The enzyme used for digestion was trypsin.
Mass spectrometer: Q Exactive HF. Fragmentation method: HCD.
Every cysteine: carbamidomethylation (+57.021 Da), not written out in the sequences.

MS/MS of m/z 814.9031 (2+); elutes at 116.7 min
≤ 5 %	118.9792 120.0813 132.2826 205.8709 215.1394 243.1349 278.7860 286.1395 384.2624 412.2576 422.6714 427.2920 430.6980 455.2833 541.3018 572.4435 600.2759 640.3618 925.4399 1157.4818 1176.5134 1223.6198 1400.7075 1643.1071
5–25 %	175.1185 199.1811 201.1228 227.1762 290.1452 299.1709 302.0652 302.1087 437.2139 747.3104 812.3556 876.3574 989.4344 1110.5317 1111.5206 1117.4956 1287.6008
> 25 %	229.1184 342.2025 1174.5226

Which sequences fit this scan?
VELLGQIEM[Oxidation]YFDR - 99%

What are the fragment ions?
120.0813 -> immonium F | 175.1185 -> y1 | 199.1811 -> int(LL-CO) | 201.1228 -> a2 | 215.1394 -> int(EL-CO) | 227.1762 -> int(LL) | 229.1184 -> b2 | 243.1349 -> int(EL) | 290.1452 -> y2 | 299.1709 -> int(LGQ) | 342.2025 -> b3 | 412.2576 -> int(LLGQ) | 427.2920 -> a4 | 437.2139 -> y3 | 455.2833 -> b4 | 600.2759 -> y4 | 640.3618 -> b6 | 747.3104 -> y5 | 812.3556 -> y6-CH4SO | 876.3574 -> y6 | 925.4399 -> y7-CH4SO | 989.4344 -> y7 | 1117.4956 -> y8 | 1157.4818 -> y9-NH3 | 1174.5226 -> y9 | 1287.6008 -> y10 | 1400.7075 -> y11